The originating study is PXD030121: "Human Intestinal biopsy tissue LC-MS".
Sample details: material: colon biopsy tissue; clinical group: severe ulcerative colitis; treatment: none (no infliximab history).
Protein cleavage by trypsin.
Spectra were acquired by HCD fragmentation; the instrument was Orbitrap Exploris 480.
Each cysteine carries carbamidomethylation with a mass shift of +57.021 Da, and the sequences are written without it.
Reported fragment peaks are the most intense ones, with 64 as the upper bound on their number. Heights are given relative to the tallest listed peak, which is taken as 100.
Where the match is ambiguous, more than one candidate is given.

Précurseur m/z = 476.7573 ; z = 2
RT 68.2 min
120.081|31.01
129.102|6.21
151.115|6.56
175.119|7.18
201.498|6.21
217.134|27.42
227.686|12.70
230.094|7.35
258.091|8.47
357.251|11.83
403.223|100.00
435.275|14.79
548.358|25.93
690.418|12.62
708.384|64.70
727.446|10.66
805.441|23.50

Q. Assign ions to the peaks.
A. y1 +R = 175.119, y3 +FL = 435.275, y4 +I = 548.358, y5 +C = 708.384, y6 +P = 805.441, y6^2 = 403.223, a2 = 217.134, internal PC-28 = 230.094, internal PC = 258.091, F immonium = 120.081

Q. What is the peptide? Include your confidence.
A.
- FPCIFLR	confident, 99%

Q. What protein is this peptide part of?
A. Solute carrier organic anion transporter family member 2A1 (SLCO2A1, Q92959), residues 315 to 321.

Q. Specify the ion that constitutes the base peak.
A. m/z: 403.223 | Ion: y6^2 | Description: the last 6 residues (PCIFLR), charge 2+

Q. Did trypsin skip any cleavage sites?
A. None.